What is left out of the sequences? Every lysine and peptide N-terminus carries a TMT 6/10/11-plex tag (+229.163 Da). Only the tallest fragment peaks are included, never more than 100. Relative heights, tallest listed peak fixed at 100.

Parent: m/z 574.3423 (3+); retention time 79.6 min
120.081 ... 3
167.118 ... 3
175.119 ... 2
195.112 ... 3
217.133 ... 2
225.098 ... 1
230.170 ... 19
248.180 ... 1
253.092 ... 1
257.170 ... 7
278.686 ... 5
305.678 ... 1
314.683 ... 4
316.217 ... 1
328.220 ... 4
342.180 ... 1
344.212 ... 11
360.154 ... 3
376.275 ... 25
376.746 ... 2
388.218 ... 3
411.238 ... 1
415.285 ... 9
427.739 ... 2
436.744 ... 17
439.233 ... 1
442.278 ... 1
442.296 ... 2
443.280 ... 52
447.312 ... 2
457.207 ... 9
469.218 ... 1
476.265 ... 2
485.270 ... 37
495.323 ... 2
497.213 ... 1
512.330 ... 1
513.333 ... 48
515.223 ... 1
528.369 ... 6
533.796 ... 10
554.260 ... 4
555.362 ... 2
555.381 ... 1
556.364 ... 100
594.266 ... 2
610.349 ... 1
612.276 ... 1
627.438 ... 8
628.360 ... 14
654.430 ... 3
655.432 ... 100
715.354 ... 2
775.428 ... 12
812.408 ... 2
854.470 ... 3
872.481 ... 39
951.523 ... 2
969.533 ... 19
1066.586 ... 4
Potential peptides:
* NVLVPPPFDHK - 99%
Calculated monoisotopic mass: 1720.0078 Da | Matched intensity: 94% | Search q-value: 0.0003 | Protein match: Tequila, isoform G (teq, Q9VSU2) | Protein positions: 1930-1940 | Organism: Drosophila melanogaster | Order not shown by the fragments: none
Peak identities:
m/z 556.364: b3
m/z 655.432: b4
m/z 443.280: b2
m/z 513.333: y2
m/z 872.481: y5
m/z 485.270: y6 2+
m/z 376.275: y1
m/z 969.533: y6
m/z 230.170: cleaved tag
m/z 436.744: y5 2+
m/z 628.360: y3
m/z 775.428: y4
m/z 344.212: b1
m/z 533.796: y7 2+
m/z 415.285: a2
m/z 457.207: int(PPFD)
m/z 627.438: a4
m/z 257.170: y2 2+
m/z 528.369: a3
m/z 554.260: int(PPPFD)
m/z 1066.586: y7
m/z 314.683: y3 2+
m/z 388.218: y4 2+
m/z 360.154: int(PFD)
m/z 195.112: int(PP)
m/z 120.081: Imm-F
m/z 854.470: y5-H2O
m/z 167.118: int(PP-CO)
m/z 476.265: y6-H2O 2+
m/z 951.523: y6-H2O
m/z 594.266: int(PPFDH)
m/z 427.739: y5-H2O 2+
m/z 495.323: y2-H2O
m/z 439.233: int(PPPF)
m/z 342.180: int(PPF)
m/z 497.213: int(PFDH)
m/z 305.678: y3-H2O 2+
m/z 610.349: y3-H2O
m/z 316.217: a1
m/z 253.092: int(DH)
m/z 225.098: int(DH-CO)

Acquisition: Sampled organism(s): Drosophila melanogaster. Experimental condition: run type: fraction series; strain: w1118; material: thorax (skeletal muscle), male; mixed conditions: age 1 week and 8 weeks; fraction: 4. Protease for the digest: trypsin. Spectra were recorded on Orbitrap Fusion using HCD fragmentation.